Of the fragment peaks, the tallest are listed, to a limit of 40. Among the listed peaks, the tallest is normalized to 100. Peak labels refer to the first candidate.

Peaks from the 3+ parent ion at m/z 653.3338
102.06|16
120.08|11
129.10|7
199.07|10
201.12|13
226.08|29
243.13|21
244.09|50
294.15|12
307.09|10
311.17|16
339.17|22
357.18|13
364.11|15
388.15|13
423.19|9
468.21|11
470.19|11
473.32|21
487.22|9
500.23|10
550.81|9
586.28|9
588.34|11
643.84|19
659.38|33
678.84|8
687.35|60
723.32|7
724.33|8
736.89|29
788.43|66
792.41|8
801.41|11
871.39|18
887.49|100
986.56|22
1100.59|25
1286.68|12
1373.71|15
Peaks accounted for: y3 +LK[Carbamidomethyl]R (473.32), y4 +D (588.34), y5 +A (659.38), y6 +E (788.43), y7 +V (887.49), y8 +V (986.56), y9 +N (1100.59), y9++ (550.81), y11 +GE (1286.68), y11++ (643.84), y12 +S (1373.71), y12++ (687.35), y13++ +V (736.89), y14++ +E (801.41), b2 +EN (244.09), b3 +L (357.18), y12-NH3++ (678.84), y14-H2O++ (792.41), b2-H2O (226.08), b3-H2O (339.17), b4-H2O (468.21), a1 (102.06), internal LE (243.13), internal SGEN (388.15)
Peptide candidates:
1. ENLEVSGENVVEADLK[Carbamidomethyl]R | more likely than not, 70%

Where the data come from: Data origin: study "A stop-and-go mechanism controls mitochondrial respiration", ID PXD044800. This sample is of Saccharomyces cerevisiae origin. Sample details: material: mitochondria. The protein sample was treated with trypsin for digestion. Data were collected on Orbitrap Exploris 480.